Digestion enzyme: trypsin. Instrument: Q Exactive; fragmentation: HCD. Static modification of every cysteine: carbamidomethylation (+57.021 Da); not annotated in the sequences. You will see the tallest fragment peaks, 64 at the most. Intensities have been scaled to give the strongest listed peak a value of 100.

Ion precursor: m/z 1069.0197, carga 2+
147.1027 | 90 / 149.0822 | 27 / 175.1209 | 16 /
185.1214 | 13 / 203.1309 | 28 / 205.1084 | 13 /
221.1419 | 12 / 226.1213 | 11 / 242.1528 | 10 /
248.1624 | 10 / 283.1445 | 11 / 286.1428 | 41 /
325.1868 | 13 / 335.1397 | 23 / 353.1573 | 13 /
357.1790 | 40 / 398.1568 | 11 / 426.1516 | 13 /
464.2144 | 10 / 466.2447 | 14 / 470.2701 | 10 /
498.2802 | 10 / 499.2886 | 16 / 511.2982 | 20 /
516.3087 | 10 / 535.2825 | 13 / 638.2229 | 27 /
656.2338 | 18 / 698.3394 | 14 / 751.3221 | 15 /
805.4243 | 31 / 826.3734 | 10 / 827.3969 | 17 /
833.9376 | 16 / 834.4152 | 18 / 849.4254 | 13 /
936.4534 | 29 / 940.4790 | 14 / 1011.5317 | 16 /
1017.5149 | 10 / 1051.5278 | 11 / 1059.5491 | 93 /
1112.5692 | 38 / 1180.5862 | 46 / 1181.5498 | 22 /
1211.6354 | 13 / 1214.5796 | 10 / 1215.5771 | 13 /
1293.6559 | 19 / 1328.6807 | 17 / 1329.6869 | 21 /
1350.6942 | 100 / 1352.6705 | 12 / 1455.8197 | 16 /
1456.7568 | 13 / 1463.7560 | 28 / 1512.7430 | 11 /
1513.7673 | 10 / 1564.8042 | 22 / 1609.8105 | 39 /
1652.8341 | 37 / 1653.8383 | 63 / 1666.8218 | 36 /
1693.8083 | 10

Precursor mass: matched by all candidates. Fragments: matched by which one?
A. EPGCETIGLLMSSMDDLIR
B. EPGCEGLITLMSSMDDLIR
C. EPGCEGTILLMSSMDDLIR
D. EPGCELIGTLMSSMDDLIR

A

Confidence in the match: 99%
Marked peaks:
175.1209: y1
426.1516: b4-H2O
499.2886: y4-NH3
516.3087: y4
656.2338: b6-H2O
849.4254: y7
936.4534: y8
1180.5862: y10
1293.6559: y11
1350.6942: y12
1463.7560: y13
1564.8042: y14